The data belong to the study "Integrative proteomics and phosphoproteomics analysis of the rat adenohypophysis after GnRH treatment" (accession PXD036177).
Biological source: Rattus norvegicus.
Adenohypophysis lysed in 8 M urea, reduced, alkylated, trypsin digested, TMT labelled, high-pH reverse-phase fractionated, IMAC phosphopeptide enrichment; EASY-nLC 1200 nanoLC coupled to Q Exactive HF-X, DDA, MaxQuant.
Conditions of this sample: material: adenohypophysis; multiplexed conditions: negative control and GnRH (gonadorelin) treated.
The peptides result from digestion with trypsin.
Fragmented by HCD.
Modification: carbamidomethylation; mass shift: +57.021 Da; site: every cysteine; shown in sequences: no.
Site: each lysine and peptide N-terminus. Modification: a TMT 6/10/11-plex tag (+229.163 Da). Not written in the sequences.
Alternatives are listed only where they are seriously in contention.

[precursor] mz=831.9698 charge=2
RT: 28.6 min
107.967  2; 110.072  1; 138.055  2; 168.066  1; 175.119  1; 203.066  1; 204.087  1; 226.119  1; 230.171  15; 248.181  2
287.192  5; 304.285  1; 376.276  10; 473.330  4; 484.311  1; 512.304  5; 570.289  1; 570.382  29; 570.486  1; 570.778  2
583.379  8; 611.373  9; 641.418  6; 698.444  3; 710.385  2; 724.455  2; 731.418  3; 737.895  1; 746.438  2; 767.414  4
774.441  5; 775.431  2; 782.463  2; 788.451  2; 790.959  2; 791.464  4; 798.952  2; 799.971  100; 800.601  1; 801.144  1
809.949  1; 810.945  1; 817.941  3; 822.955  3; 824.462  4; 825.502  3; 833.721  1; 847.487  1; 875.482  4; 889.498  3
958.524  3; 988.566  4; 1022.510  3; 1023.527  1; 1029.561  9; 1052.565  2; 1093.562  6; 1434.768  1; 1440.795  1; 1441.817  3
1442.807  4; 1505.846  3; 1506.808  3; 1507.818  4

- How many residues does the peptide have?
  It contains 11 residues.

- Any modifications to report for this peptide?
  Yes, this peptide has oxidation on M7.

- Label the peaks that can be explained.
  y1 +K (376.276), y2 +P (473.330), y3 +P (570.382), y4 +A (641.418), y5 +M[Oxidation] (788.451), y6 +T (889.498), y7 +Y (1052.565), b1 +G (287.192), b3 +PQ (512.304), b4 +V (611.373), b5 +Y (774.441), b6 +T (875.482), b7 +M[Oxidation] (1022.510), b8 +A (1093.562), y5-64 (724.455), y6-64 (825.502), y7-64 (988.566), b7-64 (958.524), b8-64 (1029.561), a3 (484.311), a4 (583.379), a5 (746.438), a6 (847.487), precursor-64^2 (799.971), precursor-18^2 (822.955), cleaved tag (230.171)

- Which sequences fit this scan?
  GPQVYTM[Oxidation]APPK
How sure: 0.99
Other candidates: n/a

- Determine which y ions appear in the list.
  y1, y2, y3, y4, y5, y6 and y7.

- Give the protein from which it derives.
  Ig gamma-2A chain C region (Igg-2a, P20760), residues 220 to 230 (other genes whose proteins hold it: 3).

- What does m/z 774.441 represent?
  For m/z 774.441, the assignment is b5: the first 5 residues (GPQVY), charge 1+.